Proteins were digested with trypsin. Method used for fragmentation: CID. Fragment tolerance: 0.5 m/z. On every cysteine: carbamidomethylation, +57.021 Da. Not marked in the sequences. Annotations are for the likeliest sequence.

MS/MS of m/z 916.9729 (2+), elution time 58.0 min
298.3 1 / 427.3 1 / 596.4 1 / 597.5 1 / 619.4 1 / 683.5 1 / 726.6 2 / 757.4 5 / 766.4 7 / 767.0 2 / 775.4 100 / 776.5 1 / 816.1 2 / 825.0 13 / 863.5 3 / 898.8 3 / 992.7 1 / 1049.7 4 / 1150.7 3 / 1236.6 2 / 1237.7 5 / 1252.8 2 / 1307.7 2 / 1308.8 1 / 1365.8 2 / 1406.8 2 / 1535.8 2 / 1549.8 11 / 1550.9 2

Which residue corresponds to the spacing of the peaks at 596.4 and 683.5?
The separation is 87.1, consistent with serine (S) at residue mass 87.0.

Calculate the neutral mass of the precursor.
With 1.00728 as the proton mass, (m/z − 1.00728) × 2 = 1831.931 Da.

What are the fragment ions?
298.3: y2
427.3: y3
596.4: b7
683.5: b8
726.6: y6
775.4: y15++
825.0: y16++ or b17++
863.5: y7
1049.7: y9
1150.7: y10
1236.6: b13
1237.7: y11
1307.7: b14
1365.8: y13
1406.8: b15
1535.8: b16
1549.8: y15
1550.9: y15 isotope

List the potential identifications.
ALVPSGASTGEHEAVELR(+10)
Est. probability: 0.99

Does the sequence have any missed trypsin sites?
None were missed.

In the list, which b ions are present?
b7, b8, b13, b14, b15 and b16.

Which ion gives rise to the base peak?
It is y15++ at m/z 775.4: the last 15 residues (PSGASTGEHEAVELR), charge 2+.

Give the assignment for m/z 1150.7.
You are looking at y10 at m/z 1150.7, which corresponds to the last 10 residues (TGEHEAVELR), charge 1+.